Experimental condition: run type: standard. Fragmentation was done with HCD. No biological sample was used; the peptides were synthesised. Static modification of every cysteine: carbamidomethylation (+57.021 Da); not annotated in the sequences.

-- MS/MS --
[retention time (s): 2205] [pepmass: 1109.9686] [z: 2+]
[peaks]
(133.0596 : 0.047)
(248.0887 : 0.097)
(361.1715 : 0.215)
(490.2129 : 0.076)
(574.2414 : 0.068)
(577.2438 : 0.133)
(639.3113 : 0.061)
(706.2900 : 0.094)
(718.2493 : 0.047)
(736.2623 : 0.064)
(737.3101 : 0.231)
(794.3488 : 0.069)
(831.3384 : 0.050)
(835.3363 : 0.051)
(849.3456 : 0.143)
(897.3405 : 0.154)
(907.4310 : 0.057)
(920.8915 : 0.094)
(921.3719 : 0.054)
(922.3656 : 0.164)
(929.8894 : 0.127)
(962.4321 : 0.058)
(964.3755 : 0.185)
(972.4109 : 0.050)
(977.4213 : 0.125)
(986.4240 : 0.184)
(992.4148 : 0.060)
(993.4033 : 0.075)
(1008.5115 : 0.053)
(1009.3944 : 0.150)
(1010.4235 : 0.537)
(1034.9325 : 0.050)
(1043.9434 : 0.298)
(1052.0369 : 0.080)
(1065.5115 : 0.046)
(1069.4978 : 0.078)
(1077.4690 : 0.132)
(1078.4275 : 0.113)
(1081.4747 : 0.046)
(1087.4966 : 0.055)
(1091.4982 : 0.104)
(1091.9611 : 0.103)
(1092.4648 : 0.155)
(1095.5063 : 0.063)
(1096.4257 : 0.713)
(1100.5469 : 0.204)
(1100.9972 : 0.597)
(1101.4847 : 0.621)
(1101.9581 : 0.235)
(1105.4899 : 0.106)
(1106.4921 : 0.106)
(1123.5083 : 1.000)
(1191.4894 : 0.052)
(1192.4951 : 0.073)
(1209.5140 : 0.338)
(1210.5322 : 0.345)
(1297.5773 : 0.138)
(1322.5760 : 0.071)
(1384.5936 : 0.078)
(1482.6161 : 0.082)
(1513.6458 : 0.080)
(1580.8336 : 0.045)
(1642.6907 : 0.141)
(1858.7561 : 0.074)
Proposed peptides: {"DTKDNYCIISSSEESELDN": "almost certain, 99%"}
Calculated monoisotopic mass: 2217.9220 Da; Precursor mass error: +0.3 ppm; Bond coverage: 14 of 18; Measured neutral mass: 2217.923 Da
Ion assignments: y1 = 133.0596, y2 = 248.0887, y3 = 361.1715, y4 = 490.2129, y5 = 577.2438, y6 = 706.2900, y7 = 835.3363, y8 = 922.3656, y9 = 1009.3944, y10 = 1096.4257, y11 = 1209.5140, y12 = 1322.5760, y13 = 1482.6161, b5 = 574.2414, b6 = 737.3101, b7 = 897.3405, b8 = 1010.4235, b9 = 1123.5083, b10 = 1210.5322, b11 = 1297.5773, b12 = 1384.5936, b13 = 1513.6458, b14 = 1642.6907, b16 = 1858.7561, b16(2+) = 929.8894, b17(2+) = 986.4240, b18(2+) = 1043.9434, y10-H2O = 1078.4275, y11-H2O = 1191.4894, y11-NH3 = 1192.4951, b8-H2O = 992.4148, b8-NH3 = 993.4033, b9-H2O = 1105.4899, b9-NH3 = 1106.4921, b16-H2O(2+) = 920.8915, b16-NH3(2+) = 921.3719, b17-H2O(2+) = 977.4213, b18-H2O(2+) = 1034.9325, a9 = 1095.5063